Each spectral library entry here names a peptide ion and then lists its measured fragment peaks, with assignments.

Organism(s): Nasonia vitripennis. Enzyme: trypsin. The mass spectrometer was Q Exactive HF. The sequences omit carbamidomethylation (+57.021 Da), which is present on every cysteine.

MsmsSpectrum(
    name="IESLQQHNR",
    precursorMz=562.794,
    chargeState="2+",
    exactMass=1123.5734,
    data=[(84.081,183),(86.097,999,"Imm-L/I"),(101.071,128,"Imm-Q"),(102.055,121,"Imm-E"),(110.071,273,"Imm-H"),(129.102,623),(130.086,59),(147.112,188),(173.128,138,"internal SL-CO"),(175.119,225,"y1"),(201.122,56,"internal SL"),(214.903,123),(215.138,685,"a2"),(218.146,41),(240.133,68),(243.133,529,"b2"),(289.160,249,"y2"),(312.154,184,"b3-H2O"),(330.164,305,"b3"),(332.664,54),(333.162,66,"y5-NH3^2"),(341.672,62,"y5^2"),(398.711,69),(426.220,365,"y3"),(433.219,130,"y7-NH3^2"),(441.729,499,"y7^2"),(488.732,48),(497.244,202,"y8-H2O^2"),(506.249,326,"y8^2"),(553.790,207,"precursor-H2O^2"),(554.281,668,"y4"),(665.311,74,"y5-NH3"),(667.305,51),(682.337,575,"y5"),(795.414,202,"y6"),(796.407,56),(865.430,139,"y7-NH3"),(866.457,65),(882.454,945,"y7"),(1011.482,271,"y8")]
)
Confidence: 99%

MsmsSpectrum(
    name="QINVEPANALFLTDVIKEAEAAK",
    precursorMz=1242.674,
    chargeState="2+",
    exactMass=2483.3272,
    data=[(197.128,74),(204.086,141),(214.119,93,"internal NV"),(214.154,140,"a2"),(242.149,139,"b2"),(289.187,85,"y3"),(338.182,88,"b3-H2O"),(339.165,295,"b3-NH3"),(343.161,110,"internal NVE"),(354.176,96,"internal PANA"),(356.192,253,"b3"),(410.239,245),(437.250,114,"b4-H2O"),(438.234,244,"b4-NH3"),(455.260,195,"b4"),(467.266,77),(489.266,77,"y5"),(566.292,221,"b5-H2O"),(567.281,159,"b5-NH3"),(584.303,239,"b5"),(618.312,93,"y6"),(746.405,141,"y7"),(859.487,100,"y8"),(920.448,122,"b9-NH3"),(951.022,344,"y18^2"),(958.555,120,"y9"),(1073.585,100,"y10"),(1122.102,84,"y21^2"),(1174.631,193,"y11"),(1233.668,202,"precursor-H2O^2"),(1234.168,486,"precursor-NH3^2"),(1287.714,192,"y12"),(1434.783,278,"y13"),(1547.865,194,"y14"),(1618.901,140,"y15"),(1732.951,117,"y16"),(1884.012,98,"y18-NH3"),(1901.048,999,"y18"),(1903.965,80),(2030.083,194,"y19")]
)
Confidence: 99%

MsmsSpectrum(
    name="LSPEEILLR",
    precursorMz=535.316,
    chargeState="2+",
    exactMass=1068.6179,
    data=[(84.081,45),(86.097,390,"Imm-L/I"),(102.055,29,"Imm-E"),(110.072,96),(120.081,69),(129.102,53),(136.076,79),(147.112,22),(155.118,30),(157.097,39,"internal SP-CO"),(167.055,28),(173.128,205,"a2"),(175.119,107,"y1"),(185.092,29,"internal SP"),(185.165,31),(199.108,164,"internal PE-CO"),(201.123,172,"b2"),(227.102,195,"internal PE"),(281.052,21),(288.202,71,"y2"),(299.061,153),(356.145,73,"internal PEE"),(359.027,24),(401.286,96,"y3"),(415.037,47),(426.254,57,"y7-H2O^2"),(435.258,999,"y7^2"),(469.228,33,"internal PEEI"),(478.773,37,"y8^2"),(514.371,115,"y4"),(643.413,365,"y5"),(669.321,28),(669.824,32),(676.357,55),(696.855,24),(750.855,27),(751.363,44),(772.455,313,"y6"),(869.509,315,"y7"),(956.537,37,"y8")]
)
Confidence: 99%

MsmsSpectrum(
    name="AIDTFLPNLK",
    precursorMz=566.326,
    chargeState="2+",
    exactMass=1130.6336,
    data=[(84.045,74),(84.081,148,"Imm-K-NH3"),(86.097,999,"Imm-L/I"),(87.056,48,"Imm-N"),(101.071,70),(102.055,52),(104.053,42),(105.066,56),(110.071,135),(120.081,471,"Imm-F"),(129.102,250,"y1-H2O"),(130.086,71,"y1-NH3"),(132.076,61),(136.075,233),(143.117,124),(147.112,158,"y1"),(157.133,628,"a2"),(159.090,48),(169.133,59),(171.113,50),(173.128,43),(175.119,110),(185.128,181,"b2"),(199.180,94),(201.123,75,"internal ID-CO"),(212.102,72,"internal PN"),(227.175,42),(229.117,50,"internal ID"),(234.122,58),(243.108,53),(244.165,45),(260.197,44,"y2"),(325.186,47,"internal LPN"),(346.139,43,"internal DTF-H2O"),(364.149,46,"internal DTF"),(471.291,343,"y4"),(584.377,70,"y5"),(731.448,73,"y6"),(832.495,61,"y7"),(947.518,180,"y8")]
)
Confidence: 99%